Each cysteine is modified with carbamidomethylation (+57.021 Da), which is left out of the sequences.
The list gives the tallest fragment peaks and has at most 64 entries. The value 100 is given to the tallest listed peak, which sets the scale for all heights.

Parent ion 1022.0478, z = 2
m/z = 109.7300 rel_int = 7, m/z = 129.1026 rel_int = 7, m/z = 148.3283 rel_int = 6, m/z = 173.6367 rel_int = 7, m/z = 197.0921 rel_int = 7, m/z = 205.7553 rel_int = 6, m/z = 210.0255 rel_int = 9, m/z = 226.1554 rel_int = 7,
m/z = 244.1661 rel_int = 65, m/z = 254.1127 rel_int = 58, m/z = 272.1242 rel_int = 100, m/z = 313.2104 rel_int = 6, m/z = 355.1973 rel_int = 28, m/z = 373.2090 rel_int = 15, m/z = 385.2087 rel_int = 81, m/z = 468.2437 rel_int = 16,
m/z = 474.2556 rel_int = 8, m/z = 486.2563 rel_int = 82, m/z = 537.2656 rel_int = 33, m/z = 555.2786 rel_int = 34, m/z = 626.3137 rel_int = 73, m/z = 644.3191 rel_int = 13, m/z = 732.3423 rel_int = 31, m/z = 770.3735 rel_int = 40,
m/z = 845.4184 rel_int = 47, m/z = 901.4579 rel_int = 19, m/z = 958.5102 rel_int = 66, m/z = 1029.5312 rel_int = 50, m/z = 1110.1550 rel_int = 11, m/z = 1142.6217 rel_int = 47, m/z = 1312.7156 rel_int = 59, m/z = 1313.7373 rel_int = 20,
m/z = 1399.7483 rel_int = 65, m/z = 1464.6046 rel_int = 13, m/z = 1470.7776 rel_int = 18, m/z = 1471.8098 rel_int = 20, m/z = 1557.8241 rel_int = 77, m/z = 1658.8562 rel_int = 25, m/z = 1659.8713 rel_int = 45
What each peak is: 244.1661: y2, 373.2090: y3, 474.2556: y4, 732.3423: y6, 845.4184: y7, 958.5102: y8, 1029.5312: y9, 1142.6217: y10, 1312.7156: y12, 1399.7483: y13, 1470.7776: y14, 1557.8241: y15, 1658.8562: y16, 272.1242: b3, 385.2087: b4, 486.2563: b5, 644.3191: b7, 901.4579: b10, 129.1026: y1-H2O, 226.1554: y2-H2O, 355.1973: y3-H2O, 197.0921: b2-H2O, 254.1127: b3-H2O, 468.2437: b5-H2O, 555.2786: b6-H2O, 626.3137: b7-H2O, 770.3735: b9-H2O, 1659.8713: y16 iso1
Best candidate: [Acetyl]-ATGLTSASGLLALLEETEPK [99%]
PTMs: acetylation on the N-terminus; Share of listed intensity explained: 90%; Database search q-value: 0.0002; Protein: Proteasome 26S subunit, nonATPase, 1, putative (ACA1_128490, L8GVI7); Protein positions: 2-21; Protein's organism: Acanthamoeba castellanii; Order not fixed by the main ion series: A1-G3, G9-L10, P19-K20

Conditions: This one is from Acanthamoeba castellanii str. Neff. Proteomic identification of cyst wall proteins of Acanthamoeba castellanii from purified mature cyst walls. Biological replicates were digested in solution or in gel with trypsin or chymotrypsin and analysed by LC-MS/MS to identify lectin families. Sample details: strain: Neff; material: purified mature cyst walls. Digestion: trypsin.